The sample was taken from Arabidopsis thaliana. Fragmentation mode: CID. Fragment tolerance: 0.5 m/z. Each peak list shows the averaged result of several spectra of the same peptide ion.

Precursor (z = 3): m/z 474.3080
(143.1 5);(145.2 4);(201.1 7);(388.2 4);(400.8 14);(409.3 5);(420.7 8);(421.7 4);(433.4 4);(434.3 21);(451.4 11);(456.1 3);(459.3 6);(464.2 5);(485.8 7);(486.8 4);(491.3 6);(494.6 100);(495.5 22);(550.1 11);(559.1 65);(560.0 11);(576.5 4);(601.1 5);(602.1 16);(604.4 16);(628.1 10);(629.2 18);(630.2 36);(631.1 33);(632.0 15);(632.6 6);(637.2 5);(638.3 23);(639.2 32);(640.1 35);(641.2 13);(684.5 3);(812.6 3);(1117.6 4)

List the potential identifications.
#1 (itraq8)-EGLPLRK(itraq8) (90%)

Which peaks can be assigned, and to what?
400.8 [y4-NH3^2+ or y4-H2O^2+], 409.3 [y4^2+], 433.4 [y1-H2O], 434.3 [b1], 451.4 [y1], 491.3 [b2], 494.6 [y6^2+], 576.5 [a3], 604.4 [b3]

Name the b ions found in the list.
b1, b2 and b3.

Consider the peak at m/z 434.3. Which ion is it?
The peak at m/z 434.3 is assigned to b1, which represents the first residue (E), charge 1+.